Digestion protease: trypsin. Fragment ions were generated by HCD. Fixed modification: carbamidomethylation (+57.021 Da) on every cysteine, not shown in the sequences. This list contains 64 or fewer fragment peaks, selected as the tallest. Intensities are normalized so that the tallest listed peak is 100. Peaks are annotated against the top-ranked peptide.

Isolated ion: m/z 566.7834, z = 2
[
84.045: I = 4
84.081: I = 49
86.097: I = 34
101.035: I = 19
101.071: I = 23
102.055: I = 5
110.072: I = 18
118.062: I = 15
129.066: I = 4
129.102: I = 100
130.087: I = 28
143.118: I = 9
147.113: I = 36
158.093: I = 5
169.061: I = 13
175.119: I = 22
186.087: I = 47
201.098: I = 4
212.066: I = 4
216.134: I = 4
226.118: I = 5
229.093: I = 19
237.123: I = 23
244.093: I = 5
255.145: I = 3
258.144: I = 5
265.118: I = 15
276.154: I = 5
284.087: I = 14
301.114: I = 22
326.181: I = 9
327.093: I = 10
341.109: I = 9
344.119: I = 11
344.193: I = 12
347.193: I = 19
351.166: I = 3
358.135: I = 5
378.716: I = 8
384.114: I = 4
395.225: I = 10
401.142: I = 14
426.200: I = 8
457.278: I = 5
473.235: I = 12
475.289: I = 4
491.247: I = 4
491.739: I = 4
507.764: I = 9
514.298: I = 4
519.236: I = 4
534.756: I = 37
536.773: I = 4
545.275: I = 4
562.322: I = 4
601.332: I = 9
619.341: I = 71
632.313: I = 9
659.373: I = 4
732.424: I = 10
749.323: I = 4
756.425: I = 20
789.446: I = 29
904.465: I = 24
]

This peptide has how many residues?
Its length is 11 residues.

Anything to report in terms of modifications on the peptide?
Yes. Reportable: carbamylation on the N-terminus.

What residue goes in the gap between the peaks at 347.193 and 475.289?
The interval measures 128.096 and matches lysine (K), residue mass 128.095.

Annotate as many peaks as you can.
E-H2O immonium (84.045); K-NH3 immonium (84.081); L/I immonium (86.097); b1 (101.035); Q immonium (101.071); E immonium (102.055); y1-H2O (129.102); y1-NH3 (130.087); y1 (147.113); a2 (201.098); b2-NH3 (212.066); internal SK (216.134); b2 (229.093); internal QD (244.093); y2-H2O (258.144); y2 (276.154); internal QDG (301.114); b3-NH3 (327.093); b3 (344.119); internal GSKA (344.193); y3 (347.193); b4-NH3 (384.114); y8++ (395.225); b4 (401.142); y4-H2O (457.278); y4 (475.289); y10-H2O++ (507.764); y5 (562.322); y6-H2O (601.332); y6 (619.341); y7 (732.424); y8 (789.446); y9 (904.465)

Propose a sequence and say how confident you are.
[+43.0058]-GQDGIGSKAEK (99%)

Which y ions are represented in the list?
y1, y2, y3, y4, y5, y6, y7, y8 and y9.

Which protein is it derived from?
Poly [ADP-ribose] polymerase 1 (PARP1, P09874), residues 98 to 108.

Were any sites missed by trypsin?
Cleavage did not occur after K8; the total is 1.

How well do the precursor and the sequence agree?
The calculated m/z equals 566.7833; accordingly, the error equals +0.2 ppm.